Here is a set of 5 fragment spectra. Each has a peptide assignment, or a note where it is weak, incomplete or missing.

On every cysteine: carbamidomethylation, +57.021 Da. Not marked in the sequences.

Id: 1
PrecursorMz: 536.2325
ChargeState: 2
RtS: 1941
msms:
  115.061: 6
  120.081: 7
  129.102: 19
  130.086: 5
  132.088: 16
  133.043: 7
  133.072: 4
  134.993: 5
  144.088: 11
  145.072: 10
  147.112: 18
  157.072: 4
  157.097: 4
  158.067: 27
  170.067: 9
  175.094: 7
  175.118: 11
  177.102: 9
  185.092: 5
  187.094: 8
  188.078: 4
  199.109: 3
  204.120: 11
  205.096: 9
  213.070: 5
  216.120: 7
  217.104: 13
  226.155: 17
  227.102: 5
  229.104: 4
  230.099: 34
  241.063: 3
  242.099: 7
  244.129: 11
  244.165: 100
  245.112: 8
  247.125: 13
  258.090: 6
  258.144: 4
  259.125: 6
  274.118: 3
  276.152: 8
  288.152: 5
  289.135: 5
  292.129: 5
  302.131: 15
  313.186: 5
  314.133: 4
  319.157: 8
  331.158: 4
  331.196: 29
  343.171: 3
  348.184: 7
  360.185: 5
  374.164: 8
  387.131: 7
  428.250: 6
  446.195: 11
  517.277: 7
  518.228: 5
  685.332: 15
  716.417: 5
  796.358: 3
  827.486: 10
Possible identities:
1. CPEPCPSPK - 0.95
Matched intensity: 37%; Precursor neutral mass: 1070.450 Da; Order taken from the database: C1-P2, P4-C5
Marked peaks: y1 (147.112), y2 (244.165), y3 (331.196), y4 (428.250), y6 (685.332), y6^2 (343.171), b2 (258.090), b3 (387.131), y1-H2O (129.102), y1-NH3 (130.086), y2-H2O (226.155), y3-H2O (313.186), y7-H2O (796.358), a1 (133.043)

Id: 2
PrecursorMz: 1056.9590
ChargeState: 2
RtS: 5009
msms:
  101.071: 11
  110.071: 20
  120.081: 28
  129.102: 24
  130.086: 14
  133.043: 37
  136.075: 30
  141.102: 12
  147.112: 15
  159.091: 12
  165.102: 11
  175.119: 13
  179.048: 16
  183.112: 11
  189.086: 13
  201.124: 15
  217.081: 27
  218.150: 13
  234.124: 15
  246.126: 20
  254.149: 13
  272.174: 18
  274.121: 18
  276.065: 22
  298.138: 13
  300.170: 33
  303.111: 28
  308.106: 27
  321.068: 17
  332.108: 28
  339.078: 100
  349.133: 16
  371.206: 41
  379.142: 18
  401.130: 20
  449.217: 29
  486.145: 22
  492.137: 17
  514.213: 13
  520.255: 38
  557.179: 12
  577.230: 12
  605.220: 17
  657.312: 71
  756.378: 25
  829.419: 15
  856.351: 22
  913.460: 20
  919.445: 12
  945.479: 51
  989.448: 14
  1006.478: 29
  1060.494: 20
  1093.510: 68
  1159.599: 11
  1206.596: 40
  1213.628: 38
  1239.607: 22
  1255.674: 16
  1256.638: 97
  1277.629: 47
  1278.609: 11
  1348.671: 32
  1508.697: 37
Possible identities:
1. SEDCLCAALSSYVHACAAK - 0.99
Matched intensity: 50%; Precursor neutral mass: 2111.903 Da; Order taken from the database: S1-E2, C16-A17
Marked peaks: y1 (147.112), y2 (218.150), y4 (449.217), y5 (520.255), y6 (657.312), y7 (756.378), y8 (919.445), y9 (1006.478), y10 (1093.510), y11 (1206.596), y12 (1277.629), y13 (1348.671), y14 (1508.697), b2 (217.081), b3 (332.108), b4 (492.137), b5 (605.220), y1-H2O (129.102), y1-NH3 (130.086), y2-NH3 (201.124), y9-NH3 (989.448), a2 (189.086), a5 (577.230), internal-CL-CO (246.126), internal-CL (274.121), internal-DC (276.065), internal-CAA (303.111), immonium H (110.071), immonium C(cam) (133.043), immonium Y (136.075)

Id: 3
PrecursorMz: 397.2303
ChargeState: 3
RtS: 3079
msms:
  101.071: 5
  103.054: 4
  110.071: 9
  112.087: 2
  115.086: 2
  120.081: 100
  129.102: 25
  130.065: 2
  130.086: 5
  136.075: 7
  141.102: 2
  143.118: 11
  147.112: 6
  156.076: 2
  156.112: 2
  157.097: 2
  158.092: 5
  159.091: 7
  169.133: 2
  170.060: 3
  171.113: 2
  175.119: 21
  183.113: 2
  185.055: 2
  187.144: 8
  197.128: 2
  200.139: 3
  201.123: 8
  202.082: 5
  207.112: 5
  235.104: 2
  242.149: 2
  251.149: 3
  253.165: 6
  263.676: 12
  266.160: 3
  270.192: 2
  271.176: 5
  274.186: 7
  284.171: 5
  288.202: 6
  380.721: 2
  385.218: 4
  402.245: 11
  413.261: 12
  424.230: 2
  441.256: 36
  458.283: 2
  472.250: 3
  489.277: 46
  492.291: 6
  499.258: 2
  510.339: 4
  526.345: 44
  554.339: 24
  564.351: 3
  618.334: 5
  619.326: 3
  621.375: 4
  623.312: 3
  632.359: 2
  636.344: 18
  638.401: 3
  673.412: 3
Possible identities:
1. LRGGGIFSNLR - 0.99
Matched intensity: 66%; Precursor neutral mass: 1188.669 Da; Order taken from the database: L1-R2
Marked peaks: y1 (175.119), y2 (288.202), y3 (402.245), y4 (489.277), y5 (636.344), b2 (270.192), b5 (441.256), b6 (554.339), y1-NH3 (158.092), y2-NH3 (271.176), y3-NH3 (385.218), y4-NH3 (472.250), y5-H2O (618.334), b2-NH3 (253.165), b5-NH3 (424.230), a5 (413.261), a6 (526.345), internal-GI-CO (143.118), internal-GI (171.113), internal-SN (202.082), immonium R-NH3 (112.087), immonium F (120.081)

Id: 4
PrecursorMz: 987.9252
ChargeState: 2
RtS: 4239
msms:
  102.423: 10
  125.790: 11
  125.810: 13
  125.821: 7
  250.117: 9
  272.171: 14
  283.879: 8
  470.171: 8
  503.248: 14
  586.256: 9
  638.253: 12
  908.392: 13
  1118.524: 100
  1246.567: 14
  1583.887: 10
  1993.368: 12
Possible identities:
1. [Gln->pyro-Glu]-QCPTCVQPLGTCSSGSPR - 0.90
Matched intensity: 62%; Precursor neutral mass: 1973.836 Da; Order taken from the database: Q1-T4, C5-V6, P8-L9, G10-S13, S14-S16, P17-R18
Marked peaks: y2 (272.171), y5 (503.248), y9 (908.392), y11 (1118.524), y12 (1246.567), b4 (470.171)

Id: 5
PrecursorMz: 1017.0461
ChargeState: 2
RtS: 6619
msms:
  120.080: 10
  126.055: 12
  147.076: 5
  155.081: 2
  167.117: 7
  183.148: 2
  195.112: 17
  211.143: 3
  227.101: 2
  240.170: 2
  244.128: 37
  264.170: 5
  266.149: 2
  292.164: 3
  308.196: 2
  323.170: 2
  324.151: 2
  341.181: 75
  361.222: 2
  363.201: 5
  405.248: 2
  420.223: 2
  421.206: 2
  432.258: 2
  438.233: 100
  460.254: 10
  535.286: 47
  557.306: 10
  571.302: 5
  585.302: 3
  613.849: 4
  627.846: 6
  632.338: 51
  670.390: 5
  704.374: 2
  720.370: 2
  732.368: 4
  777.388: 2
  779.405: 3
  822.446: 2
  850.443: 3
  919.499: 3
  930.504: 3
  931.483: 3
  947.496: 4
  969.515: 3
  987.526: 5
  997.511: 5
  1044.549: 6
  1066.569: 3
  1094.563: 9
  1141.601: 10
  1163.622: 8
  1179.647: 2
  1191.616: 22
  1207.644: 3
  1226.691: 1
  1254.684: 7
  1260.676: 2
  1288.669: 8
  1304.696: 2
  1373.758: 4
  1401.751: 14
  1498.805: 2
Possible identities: unassigned
Precursor neutral mass: 2032.078 Da

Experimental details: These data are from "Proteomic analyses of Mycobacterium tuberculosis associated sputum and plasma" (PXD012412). Organisms in this study: Mycobacterium tuberculosis and Homo sapiens. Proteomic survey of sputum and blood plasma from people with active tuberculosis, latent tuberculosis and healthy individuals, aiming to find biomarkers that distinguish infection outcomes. Digestion enzyme: trypsin. For these measurements the instrument was Q Exactive and fragmentation was done by HCD.